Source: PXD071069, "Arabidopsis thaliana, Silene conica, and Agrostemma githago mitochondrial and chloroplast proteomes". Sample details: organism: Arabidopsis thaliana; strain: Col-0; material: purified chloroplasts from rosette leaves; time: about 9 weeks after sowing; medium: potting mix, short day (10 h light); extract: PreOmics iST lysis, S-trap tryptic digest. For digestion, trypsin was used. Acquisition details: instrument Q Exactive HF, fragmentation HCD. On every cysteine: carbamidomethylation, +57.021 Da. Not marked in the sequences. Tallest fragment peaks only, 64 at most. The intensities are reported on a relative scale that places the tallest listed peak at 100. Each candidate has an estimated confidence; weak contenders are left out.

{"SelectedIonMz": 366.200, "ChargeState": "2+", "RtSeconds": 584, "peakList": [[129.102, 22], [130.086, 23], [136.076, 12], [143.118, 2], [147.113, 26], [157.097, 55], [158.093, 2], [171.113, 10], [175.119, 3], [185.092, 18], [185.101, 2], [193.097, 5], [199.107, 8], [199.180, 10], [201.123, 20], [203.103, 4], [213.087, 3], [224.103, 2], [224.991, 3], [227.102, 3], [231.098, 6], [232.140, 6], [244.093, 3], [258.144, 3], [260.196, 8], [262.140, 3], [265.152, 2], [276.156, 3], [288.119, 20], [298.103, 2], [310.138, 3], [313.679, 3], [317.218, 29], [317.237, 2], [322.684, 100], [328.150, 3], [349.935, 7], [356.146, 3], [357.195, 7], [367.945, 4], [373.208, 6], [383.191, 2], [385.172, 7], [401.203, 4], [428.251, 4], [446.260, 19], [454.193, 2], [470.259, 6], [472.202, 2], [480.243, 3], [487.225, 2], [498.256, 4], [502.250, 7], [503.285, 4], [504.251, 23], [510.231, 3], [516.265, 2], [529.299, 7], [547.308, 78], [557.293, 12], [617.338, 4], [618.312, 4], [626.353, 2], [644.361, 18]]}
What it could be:
- SPTEGLK | confident
Molecular formula: C31H54N8O12
Theoretical neutral mass: 730.3861 Da
Share of listed intensity explained: 74%
Bonds covered: 6 of 6
Fragment annotation: y1-H2O (129.102), y1-NH3 (130.086), internal-GL-CO (143.118), y1 (147.113), a2 (157.097), internal-GL (171.113), b2 (185.092), internal-PT (199.107), internal-TE-CO (203.103), internal-TE-H2O (213.087), internal-TE (231.098), a3 (258.144), y2 (260.196), y5-H2O²⁺ (265.152), internal-TEG (288.119), internal-PTE-H2O (310.138), y6-H2O²⁺ (313.679), y3 (317.218), y6²⁺ (322.684), internal-PTE (328.150), p-H2O²⁺ (357.195), internal-PTEG (385.172), internal-TEGL (401.203), y4-H2O (428.251), y4 (446.260), b5-H2O (454.193), b5 (472.202), internal-PTEGL (498.256), y5-H2O (529.299), y5 (547.308), y6-H2O (626.353), y6 (644.361)